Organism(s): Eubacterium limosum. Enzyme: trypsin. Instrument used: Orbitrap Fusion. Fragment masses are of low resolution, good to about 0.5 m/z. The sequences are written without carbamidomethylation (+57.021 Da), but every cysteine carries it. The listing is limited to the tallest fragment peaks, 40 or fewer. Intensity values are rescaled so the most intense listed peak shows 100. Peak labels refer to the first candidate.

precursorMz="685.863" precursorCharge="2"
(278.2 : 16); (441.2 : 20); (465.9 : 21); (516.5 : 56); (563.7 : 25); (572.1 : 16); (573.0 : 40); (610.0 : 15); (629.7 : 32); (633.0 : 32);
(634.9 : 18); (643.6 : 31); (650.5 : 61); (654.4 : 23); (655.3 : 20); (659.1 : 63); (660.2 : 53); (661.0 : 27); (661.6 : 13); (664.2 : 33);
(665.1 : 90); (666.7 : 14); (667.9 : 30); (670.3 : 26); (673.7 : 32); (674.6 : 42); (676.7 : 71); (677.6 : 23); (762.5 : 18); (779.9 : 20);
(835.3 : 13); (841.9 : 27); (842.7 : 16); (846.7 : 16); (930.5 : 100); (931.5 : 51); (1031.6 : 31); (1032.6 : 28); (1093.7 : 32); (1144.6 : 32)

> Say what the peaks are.
278.2 y2+, 441.2 b4+, 465.9 y8++, 516.5 y9++, 573.0 y10++, 629.7 y11++, 676.7 parent-H2O++, 762.5 y6+, 930.5 y8+, 931.5 y8+ M+1, 1031.6 y9+, 1093.7 b10+, 1144.6 y10+

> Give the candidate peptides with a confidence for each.
LLITPAHSMEMK
ID confidence: high, 99%
Not ruled out: none